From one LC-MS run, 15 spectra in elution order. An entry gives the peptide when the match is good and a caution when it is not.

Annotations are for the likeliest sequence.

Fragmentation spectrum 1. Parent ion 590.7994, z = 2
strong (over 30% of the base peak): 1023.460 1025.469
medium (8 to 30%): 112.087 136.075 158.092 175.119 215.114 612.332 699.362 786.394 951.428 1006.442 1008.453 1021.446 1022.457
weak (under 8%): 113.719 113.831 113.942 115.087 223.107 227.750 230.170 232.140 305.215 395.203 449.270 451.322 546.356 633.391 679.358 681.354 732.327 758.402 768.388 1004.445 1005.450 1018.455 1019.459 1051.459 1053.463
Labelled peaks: 175.119 -> y1 | 232.140 -> y2 | 395.203 -> y3 | 732.327 -> y6 | 449.270 -> b2 | 612.332 -> b3 | 699.362 -> b4 | 786.394 -> b5 | 158.092 -> y1-NH3 | 215.114 -> y2-NH3 | 681.354 -> b4-H2O | 768.388 -> b5-H2O | 758.402 -> a5 | 112.087 -> R-NH3 immonium | 136.075 -> Y immonium | 305.215 -> cleaved tag
Top candidate: [TMTpro]-GSYSSYGR
Posterior probability: 99%
Alternatives: none
Monoisotopic mass: 1179.5845 Da | Protein: Transcription factor 4 (TCF4, P15884)

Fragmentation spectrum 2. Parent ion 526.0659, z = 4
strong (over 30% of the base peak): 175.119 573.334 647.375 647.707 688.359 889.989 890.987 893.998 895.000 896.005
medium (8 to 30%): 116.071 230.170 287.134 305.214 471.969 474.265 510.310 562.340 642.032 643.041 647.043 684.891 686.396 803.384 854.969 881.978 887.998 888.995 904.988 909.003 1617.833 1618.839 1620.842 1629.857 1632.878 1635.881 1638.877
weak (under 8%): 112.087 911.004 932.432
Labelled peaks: 175.119 -> y1 | 474.265 -> y4 | 573.334 -> y5 | 688.359 -> y6 | 803.384 -> y7 | 932.432 -> y8 | 471.969 -> b4+++ | 510.310 -> b5+++ | 562.340 -> b7+++ | 643.041 -> b9+++ | 287.134 -> y2-NH3 | 112.087 -> R-NH3 immonium | 305.214 -> cleaved tag
Top candidate: [TMTpro]-K[TMTpro]K[TMTpro]EDDVGIER
Posterior probability: 99%
Alternatives: none
Monoisotopic mass: 2100.2361 Da | Protein: Zinc finger CCCH domain-containing protein 13 (ZC3H13, Q5T200)

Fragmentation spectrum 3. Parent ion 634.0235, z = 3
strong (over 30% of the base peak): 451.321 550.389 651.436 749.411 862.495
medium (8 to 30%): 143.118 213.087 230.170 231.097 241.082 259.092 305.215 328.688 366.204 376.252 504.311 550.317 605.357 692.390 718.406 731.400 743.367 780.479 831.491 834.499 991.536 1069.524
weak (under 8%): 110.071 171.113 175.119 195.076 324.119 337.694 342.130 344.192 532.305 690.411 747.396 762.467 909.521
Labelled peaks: 451.321 -> y1 | 550.389 -> y2 | 651.436 -> y3 | 780.479 -> y4 | 909.521 -> y5 | 376.252 -> b1 | 504.311 -> b2 | 605.357 -> b3 | 692.390 -> b4 | 749.411 -> b5 | 862.495 -> b6 | 991.536 -> b7 | 762.467 -> y4-H2O | 731.400 -> b5-H2O | 834.499 -> a6 | 143.118 -> internal GI-CO | 171.113 -> internal GI | 213.087 -> internal ET-H2O | 231.097 -> internal ET | 241.082 -> internal EE-H2O | 259.092 -> internal EE | 305.215 -> cleaved tag
Top candidate: [TMTpro]-AQTSGIEEETVK[TMTpro]
Posterior probability: 99%
Alternatives: none
Monoisotopic mass: 1899.0446 Da | Protein: Protein AF-10 (MLLT10, P55197)

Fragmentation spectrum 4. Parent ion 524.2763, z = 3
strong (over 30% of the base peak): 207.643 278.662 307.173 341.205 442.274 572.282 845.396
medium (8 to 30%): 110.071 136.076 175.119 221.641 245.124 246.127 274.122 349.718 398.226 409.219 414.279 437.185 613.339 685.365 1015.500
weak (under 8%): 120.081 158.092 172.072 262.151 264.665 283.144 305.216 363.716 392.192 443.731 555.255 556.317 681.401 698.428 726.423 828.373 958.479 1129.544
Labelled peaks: 175.119 -> y1 | 262.151 -> y2 | 409.219 -> y3 | 572.282 -> y4 | 685.365 -> y5 | 845.396 -> y6 | 958.479 -> y7 | 1015.500 -> y8 | 1129.544 -> y9 | 442.274 -> b1 | 221.641 -> b1++ | 556.317 -> b2 | 278.662 -> b2++ | 613.339 -> b3 | 307.173 -> b3++ | 726.423 -> b4 | 363.716 -> b4++ | 443.731 -> b5++ | 158.092 -> y1-NH3 | 245.124 -> y2-NH3 | 392.192 -> y3-NH3 | 555.255 -> y4-NH3 | 828.373 -> y6-NH3 | 414.279 -> a1 | 698.428 -> a4 | 172.072 -> internal NG | 246.127 -> internal IC[Carbamidomethyl]-CO | 274.122 -> internal IC[Carbamidomethyl] | 437.185 -> internal C[Carbamidomethyl]IY | 110.071 -> H immonium | 120.081 -> F immonium | 136.076 -> Y immonium | 305.216 -> cleaved tag
Top candidate: [TMTpro]-HNGIC[Carbamidomethyl]IYFSR
Posterior probability: 99%
Alternatives: none
Monoisotopic mass: 1569.8047 Da | Protein: Nuclear pore complex protein Nup155 (NUP155, O75694)

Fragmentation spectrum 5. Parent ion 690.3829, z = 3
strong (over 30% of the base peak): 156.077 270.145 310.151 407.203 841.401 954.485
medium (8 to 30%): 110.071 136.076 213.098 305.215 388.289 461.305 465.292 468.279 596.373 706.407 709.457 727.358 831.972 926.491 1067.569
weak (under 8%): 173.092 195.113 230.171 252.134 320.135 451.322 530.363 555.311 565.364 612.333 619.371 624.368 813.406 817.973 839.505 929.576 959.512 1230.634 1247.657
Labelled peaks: 451.322 -> y1 | 565.364 -> y2 | 929.576 -> y6 | 465.292 -> y6++ | 619.371 -> b3 | 706.407 -> b4 | 959.512 -> b7-H2O | 136.076 -> Y immonium | 305.215 -> cleaved tag
Top candidate: [TMTpro]-NLSSPSSYPPAVNK[TMTpro]
Posterior probability: 90%
Alternatives: none
Monoisotopic mass: 2068.1450 Da | Protein: Isoform 2 of NADH dehydrogenase [ubiquinone] flavoprotein 3, mitochondrial (NDUFV3, P56181-2)

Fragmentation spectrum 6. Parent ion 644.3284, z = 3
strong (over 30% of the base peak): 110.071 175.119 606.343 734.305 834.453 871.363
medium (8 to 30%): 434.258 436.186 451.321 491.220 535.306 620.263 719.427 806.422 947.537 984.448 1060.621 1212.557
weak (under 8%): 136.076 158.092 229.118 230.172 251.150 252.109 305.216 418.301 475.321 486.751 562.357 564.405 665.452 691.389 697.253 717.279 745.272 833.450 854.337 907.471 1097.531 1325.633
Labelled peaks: 175.119 -> y1 | 491.220 -> y4 | 620.263 -> y5 | 734.305 -> y6 | 871.363 -> y7 | 436.186 -> y7++ | 984.448 -> y8 | 1097.531 -> y9 | 1212.557 -> y10 | 1325.633 -> y11 | 434.258 -> b1 | 535.306 -> b2 | 606.343 -> b3 | 719.427 -> b4 | 834.453 -> b5 | 947.537 -> b6 | 1060.621 -> b7 | 158.092 -> y1-NH3 | 717.279 -> y6-NH3 | 854.337 -> y7-NH3 | 229.118 -> internal LD | 251.150 -> internal LH | 252.109 -> internal HN | 110.071 -> H immonium | 305.216 -> cleaved tag
Top candidate: [TMTpro]-ETALDILHNENSDR
Posterior probability: 99%
Alternatives: none
Monoisotopic mass: 1929.9717 Da | Protein: Merlin (NF2, P35240)

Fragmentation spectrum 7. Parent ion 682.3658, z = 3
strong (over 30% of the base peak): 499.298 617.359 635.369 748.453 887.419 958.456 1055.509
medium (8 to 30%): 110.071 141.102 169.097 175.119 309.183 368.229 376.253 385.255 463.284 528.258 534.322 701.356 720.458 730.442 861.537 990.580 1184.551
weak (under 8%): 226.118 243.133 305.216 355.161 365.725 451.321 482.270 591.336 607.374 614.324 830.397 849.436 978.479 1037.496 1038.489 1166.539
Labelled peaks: 175.119 -> y1 | 385.255 -> y3 | 499.298 -> y4 | 614.324 -> y5 | 701.356 -> y6 | 830.397 -> y7 | 887.419 -> y8 | 958.456 -> y9 | 1055.509 -> y10 | 528.258 -> y10++ | 1184.551 -> y11 | 376.253 -> b1 | 463.284 -> b2 | 534.322 -> b3 | 635.369 -> b4 | 748.453 -> b5 | 861.537 -> b6 | 990.580 -> b7 | 368.229 -> y3-NH3 | 482.270 -> y4-NH3 | 1037.496 -> y10-H2O | 1038.489 -> y10-NH3 | 1166.539 -> y11-H2O | 617.359 -> b4-H2O | 730.442 -> b5-H2O | 607.374 -> a4 | 720.458 -> a5 | 141.102 -> internal PA-CO | 169.097 -> internal PA | 226.118 -> internal PAG | 243.133 -> internal IE | 355.161 -> internal EPAG | 305.216 -> cleaved tag
Top candidate: [TMTpro]-ASATIIEPAGESDNPLR
Posterior probability: 99%
Alternatives: none
Monoisotopic mass: 2044.0761 Da | Protein: Integrator complex subunit 4 (INTS4, Q96HW7)

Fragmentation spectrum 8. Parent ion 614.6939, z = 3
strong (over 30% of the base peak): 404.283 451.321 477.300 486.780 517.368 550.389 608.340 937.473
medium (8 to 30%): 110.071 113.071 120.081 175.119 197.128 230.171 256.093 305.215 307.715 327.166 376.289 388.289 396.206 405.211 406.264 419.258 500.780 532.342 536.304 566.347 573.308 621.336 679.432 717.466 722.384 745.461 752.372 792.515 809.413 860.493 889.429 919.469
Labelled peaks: 451.321 -> y1 | 550.389 -> y2 | 679.432 -> y3 | 792.515 -> y4 | 406.264 -> b1 | 477.300 -> b2 | 608.340 -> b3 | 722.384 -> b4 | 809.413 -> b5 | 937.473 -> b6 | 919.469 -> b6-H2O | 305.215 -> cleaved tag
Top candidate: [TMTpro]-TAMNSQILEVK[TMTpro]
Posterior probability: 99%
Alternatives: none
Monoisotopic mass: 1841.0578 Da | Protein: Zinc finger protein 292 (ZNF292, O60281)

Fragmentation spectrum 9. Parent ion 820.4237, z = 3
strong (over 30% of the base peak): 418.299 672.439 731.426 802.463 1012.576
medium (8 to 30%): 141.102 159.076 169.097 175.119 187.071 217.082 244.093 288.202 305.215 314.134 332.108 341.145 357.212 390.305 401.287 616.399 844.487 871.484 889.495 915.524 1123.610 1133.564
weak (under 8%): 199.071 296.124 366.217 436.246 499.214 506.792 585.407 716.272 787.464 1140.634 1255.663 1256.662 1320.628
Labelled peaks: 175.119 -> y1 | 288.202 -> y2 | 401.287 -> y3 | 585.407 -> y5 | 672.439 -> y6 | 787.464 -> y7 | 844.487 -> y8 | 915.524 -> y9 | 1012.576 -> y10 | 506.792 -> y10++ | 1140.634 -> y11 | 1255.663 -> y12 | 418.299 -> b1 | 616.399 -> b3 | 731.426 -> b4 | 802.463 -> b5 | 889.495 -> b6 | 1133.564 -> b8 | 1123.610 -> y11-NH3 | 871.484 -> b6-H2O | 390.305 -> a1 | 141.102 -> internal PA-CO | 159.076 -> internal AS | 169.097 -> internal PA | 187.071 -> internal DA | 199.071 -> internal TD-H2O | 217.082 -> internal TD | 244.093 -> internal DQ | 296.124 -> internal PTD-H2O | 314.134 -> internal PTD | 332.108 -> internal SED | 341.145 -> internal DQP | 499.214 -> internal PAGDSA | 305.215 -> cleaved tag | 1256.662 -> y12 iso1
Top candidate: [TMTpro]-LPTDASEDADQPAGDSAILLR
Posterior probability: 99%
Alternatives: none
Monoisotopic mass: 2458.2512 Da | Protein: Coiled-coil domain-containing protein 22 (CCDC22, O60826)

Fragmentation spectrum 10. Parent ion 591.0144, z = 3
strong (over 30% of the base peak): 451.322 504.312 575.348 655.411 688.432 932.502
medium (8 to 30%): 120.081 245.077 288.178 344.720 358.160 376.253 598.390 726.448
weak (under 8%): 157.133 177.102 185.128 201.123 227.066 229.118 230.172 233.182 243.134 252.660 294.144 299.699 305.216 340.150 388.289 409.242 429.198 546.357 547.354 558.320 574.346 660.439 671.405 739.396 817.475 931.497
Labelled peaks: 451.322 -> y1 | 598.390 -> y2 | 299.699 -> y2++ | 655.411 -> y3 | 726.448 -> y4 | 376.253 -> b1 | 504.312 -> b2 | 575.348 -> b3 | 688.432 -> b4 | 817.475 -> b5 | 932.502 -> b6 | 558.320 -> b3-NH3 | 671.405 -> b4-NH3 | 547.354 -> a3 | 660.439 -> a4 | 157.133 -> internal AL-CO | 185.128 -> internal AL | 201.123 -> internal DL-CO | 227.066 -> internal ED-H2O | 229.118 -> internal DL | 243.134 -> internal LE | 245.077 -> internal ED | 340.150 -> internal LED-H2O | 358.160 -> internal LED | 429.198 -> internal ALED | 120.081 -> F immonium | 305.216 -> cleaved tag
Top candidate: [TMTpro]-AQALEDLAGFK[TMTpro]
Posterior probability: 50%
Alternatives: [TMTpro]-AQAIEDLAGFK[TMTpro] - 50%
I/L variants: identical fragment masses.

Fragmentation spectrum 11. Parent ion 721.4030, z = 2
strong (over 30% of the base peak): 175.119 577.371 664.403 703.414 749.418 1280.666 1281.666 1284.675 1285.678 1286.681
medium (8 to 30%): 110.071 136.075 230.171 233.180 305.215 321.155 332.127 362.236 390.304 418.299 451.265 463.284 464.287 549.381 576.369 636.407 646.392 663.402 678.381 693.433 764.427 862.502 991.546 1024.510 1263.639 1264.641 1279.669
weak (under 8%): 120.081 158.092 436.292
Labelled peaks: 175.119 -> y1 | 451.265 -> y3 | 764.427 -> y6 | 1024.510 -> y8 | 418.299 -> b1 | 678.381 -> b3 | 749.418 -> b4 | 862.502 -> b5 | 991.546 -> b6 | 158.092 -> y1-NH3 | 321.155 -> y2-NH3 | 390.304 -> a1 | 332.127 -> internal MEA | 136.075 -> Y immonium | 305.215 -> cleaved tag
Top candidate: [TMTpro]-IMEAIELYR
Posterior probability: 99%
Alternatives: none
Monoisotopic mass: 1440.7971 Da | Protein: WD repeat-containing protein 3 (WDR3, Q9UNX4)

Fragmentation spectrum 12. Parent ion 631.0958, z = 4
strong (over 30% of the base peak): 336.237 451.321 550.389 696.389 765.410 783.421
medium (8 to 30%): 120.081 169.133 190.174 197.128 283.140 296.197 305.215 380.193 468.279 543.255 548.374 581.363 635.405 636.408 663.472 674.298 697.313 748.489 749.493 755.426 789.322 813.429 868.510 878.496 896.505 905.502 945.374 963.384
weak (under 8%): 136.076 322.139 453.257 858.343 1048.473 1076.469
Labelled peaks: 451.321 -> y1 | 550.389 -> y2 | 663.472 -> y3 | 813.429 -> y12++ | 468.279 -> b1 | 581.363 -> b2 | 696.389 -> b3 | 783.421 -> b4 | 896.505 -> b5 | 765.410 -> b4-H2O | 878.496 -> b5-H2O | 755.426 -> a4 | 868.510 -> a5 | 283.140 -> internal PGQ | 380.193 -> internal PPGQ | 543.255 -> internal PPGQY | 674.298 -> internal PPGQYM | 136.076 -> Y immonium | 305.215 -> cleaved tag
Top candidate: [TMTpro]-YLDSIPPGQYMDSSLVK[TMTpro]
Posterior probability: 99%
Alternatives: none
Monoisotopic mass: 2520.3431 Da | Protein: Cyclin-dependent kinase 1 (CDK1, P06493)

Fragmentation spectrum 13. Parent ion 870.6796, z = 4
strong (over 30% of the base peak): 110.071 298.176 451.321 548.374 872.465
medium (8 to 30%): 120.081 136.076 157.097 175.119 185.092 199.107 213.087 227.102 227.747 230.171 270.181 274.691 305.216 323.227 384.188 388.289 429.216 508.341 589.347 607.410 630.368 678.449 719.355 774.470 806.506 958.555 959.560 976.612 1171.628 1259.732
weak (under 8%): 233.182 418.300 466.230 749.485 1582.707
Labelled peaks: 451.321 -> y1 | 548.374 -> y2 | 274.691 -> y2++ | 774.470 -> y4 | 958.555 -> y6 | 185.092 -> b2 | 298.176 -> b3 | 429.216 -> b4 | 157.097 -> a2 | 270.181 -> a3 | 384.188 -> internal PGTGA | 120.081 -> F immonium | 305.216 -> cleaved tag | 959.560 -> y6 iso1
Top candidate: [Acetyl]-AALMTPGTGAPPAPGDFSGEGSQGLPDPSPEPK[TMTpro]
Posterior probability: 60%
Alternatives: none

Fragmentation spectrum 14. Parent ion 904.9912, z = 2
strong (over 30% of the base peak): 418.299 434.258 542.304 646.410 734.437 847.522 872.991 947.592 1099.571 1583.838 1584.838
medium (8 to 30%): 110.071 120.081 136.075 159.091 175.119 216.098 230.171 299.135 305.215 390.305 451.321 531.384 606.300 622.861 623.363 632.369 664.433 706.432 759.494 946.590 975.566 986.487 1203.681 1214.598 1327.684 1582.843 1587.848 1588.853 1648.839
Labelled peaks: 175.119 -> y1 | 606.300 -> y6 | 418.299 -> b1 | 531.384 -> b2 | 646.410 -> b3 | 759.494 -> b4 | 975.566 -> b6 | 1203.681 -> b8 | 542.304 -> y6-CH4SO | 986.487 -> y10-CH4SO | 1099.571 -> y11-CH4SO | 1214.598 -> y12-CH4SO | 1327.684 -> y13-CH4SO | 390.305 -> a1 | 872.991 -> p-CH4SO++ | 305.215 -> cleaved tag
Top candidate: [TMTpro]-LLDISELDM[Oxidation]VGAGR
Posterior probability: 99%
Alternatives: none
Monoisotopic mass: 1807.9674 Da | Protein: Negative elongation factor A (NELFA, Q9H3P2)

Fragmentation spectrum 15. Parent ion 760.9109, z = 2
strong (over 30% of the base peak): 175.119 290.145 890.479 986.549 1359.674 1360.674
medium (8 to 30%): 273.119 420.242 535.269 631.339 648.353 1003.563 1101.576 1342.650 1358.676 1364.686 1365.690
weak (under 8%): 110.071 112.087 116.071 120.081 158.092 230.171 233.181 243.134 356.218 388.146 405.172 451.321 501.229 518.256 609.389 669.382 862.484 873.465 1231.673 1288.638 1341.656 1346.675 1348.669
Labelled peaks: 175.119 -> y1 | 290.145 -> y2 | 405.172 -> y3 | 518.256 -> y4 | 631.339 -> y5 | 873.465 -> y7 | 986.549 -> y8 | 1101.576 -> y9 | 420.242 -> b1 | 535.269 -> b2 | 648.353 -> b3 | 890.479 -> b5 | 1003.563 -> b6 | 1231.673 -> b8 | 158.092 -> y1-NH3 | 273.119 -> y2-NH3 | 388.146 -> y3-NH3 | 501.229 -> y4-NH3 | 862.484 -> a5 | 243.134 -> internal LE | 356.218 -> internal ILE | 112.087 -> R-NH3 immonium
Top candidate: [TMTpro]-DDILEILDDR
Posterior probability: 99%
Alternatives: none
Monoisotopic mass: 1519.8054 Da | Protein: Epidermal growth factor receptor kinase substrate 8 (EPS8, Q12929)

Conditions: Organism of origin: Homo sapiens. Protease: trypsin. Acquired with HCD fragmentation.